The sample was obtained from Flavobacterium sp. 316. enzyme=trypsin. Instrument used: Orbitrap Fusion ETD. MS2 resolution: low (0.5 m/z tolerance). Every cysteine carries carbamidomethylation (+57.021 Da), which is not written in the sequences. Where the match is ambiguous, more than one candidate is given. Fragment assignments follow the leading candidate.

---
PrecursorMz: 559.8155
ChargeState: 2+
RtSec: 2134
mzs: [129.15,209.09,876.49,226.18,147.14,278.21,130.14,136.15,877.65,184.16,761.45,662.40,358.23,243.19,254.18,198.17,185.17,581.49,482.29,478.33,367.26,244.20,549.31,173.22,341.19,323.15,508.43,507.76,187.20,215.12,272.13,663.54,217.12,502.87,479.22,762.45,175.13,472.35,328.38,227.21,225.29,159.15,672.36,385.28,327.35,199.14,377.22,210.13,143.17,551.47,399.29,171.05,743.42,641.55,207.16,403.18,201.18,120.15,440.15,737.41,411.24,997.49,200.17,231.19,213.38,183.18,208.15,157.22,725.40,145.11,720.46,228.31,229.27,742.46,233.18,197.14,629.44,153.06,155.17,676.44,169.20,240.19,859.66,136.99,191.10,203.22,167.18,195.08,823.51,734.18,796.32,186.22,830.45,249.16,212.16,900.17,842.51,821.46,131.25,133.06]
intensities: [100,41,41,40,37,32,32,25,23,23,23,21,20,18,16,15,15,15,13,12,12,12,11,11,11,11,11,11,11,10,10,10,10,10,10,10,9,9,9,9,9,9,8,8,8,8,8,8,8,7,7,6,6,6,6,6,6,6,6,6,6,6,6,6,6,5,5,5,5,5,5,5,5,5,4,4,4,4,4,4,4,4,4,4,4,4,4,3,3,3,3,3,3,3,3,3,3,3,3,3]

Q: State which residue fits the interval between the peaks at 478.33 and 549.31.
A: For a gap of 70.98, the match is alanine (A), with residue mass 71.04.

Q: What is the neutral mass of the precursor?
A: Applying (m/z − 1.00728) × 2 yields 1117.616 Da.

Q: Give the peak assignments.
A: y1 at 147.14, y2 at 278.21, y3 at 377.22, y4 at 478.33, y5 at 549.31, y6 at 662.40, y7 at 761.45, y8 at 876.49, y9 2+ at 502.87, b2 at 243.19, b3 at 358.23, b7 at 742.46, y1-H2O at 129.15, y7-H2O at 743.42, b2-NH3 at 226.18, b3-NH3 at 341.19, b4-NH3 at 440.15, b7-NH3 at 725.40, b8-H2O at 823.51, a2 at 215.12, y6 isotope at 663.54, y7 isotope at 762.45, y8 isotope at 877.65

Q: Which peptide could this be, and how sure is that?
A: NKDVLATVMK
P(correct): 0.99

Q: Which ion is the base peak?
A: The ion y1-H2O gives the peak at m/z 129.15; it corresponds to the last residue (K), charge 1+ after loss of water.

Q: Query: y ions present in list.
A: y1, y2, y3, y4, y5, y6, y7, y8 and y9.